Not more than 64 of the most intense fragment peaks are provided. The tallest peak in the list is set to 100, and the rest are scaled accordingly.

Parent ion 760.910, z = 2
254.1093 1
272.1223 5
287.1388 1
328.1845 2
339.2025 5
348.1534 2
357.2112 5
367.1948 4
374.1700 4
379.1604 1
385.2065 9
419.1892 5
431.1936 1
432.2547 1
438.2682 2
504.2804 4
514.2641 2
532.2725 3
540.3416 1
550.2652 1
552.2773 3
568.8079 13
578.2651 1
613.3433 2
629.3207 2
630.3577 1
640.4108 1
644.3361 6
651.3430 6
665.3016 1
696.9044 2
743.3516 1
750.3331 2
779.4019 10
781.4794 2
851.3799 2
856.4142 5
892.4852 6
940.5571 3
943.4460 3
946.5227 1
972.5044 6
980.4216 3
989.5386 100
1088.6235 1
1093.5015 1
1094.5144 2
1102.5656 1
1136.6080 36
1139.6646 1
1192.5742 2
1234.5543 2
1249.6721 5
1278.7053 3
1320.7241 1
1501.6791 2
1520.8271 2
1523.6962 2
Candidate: EAAIFPIQVEFTR, confident, 99%
Modifications: none; Calculated mass: 1519.8035 Da; Intensity explained: 75%; Bond coverage: 8 of 12; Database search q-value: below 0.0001; Residues whose order the peaks leave open: E1-A2, E10-R13
Marked peaks: {"y4": 552.2773, "y5": 651.3430, "y6": 779.4019, "y7": 892.4852, "y8": 989.5386, "y9": 1136.6080, "y9^2": 568.8079, "y10": 1249.6721, "y11": 1320.7241, "b3": 272.1223, "b4": 385.2065, "b5": 532.2725, "b6": 629.3207, "y8-NH3": 972.5044, "b3-H2O": 254.1093, "b4-H2O": 367.1948, "b5-H2O": 514.2641, "a4": 357.2112, "a5": 504.2804, "int PIQ": 339.2025, "int PIQV": 438.2682}

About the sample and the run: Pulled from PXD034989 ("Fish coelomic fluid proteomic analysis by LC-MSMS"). Proteolysis: trypsin. MS instrument: timsTOF Pro.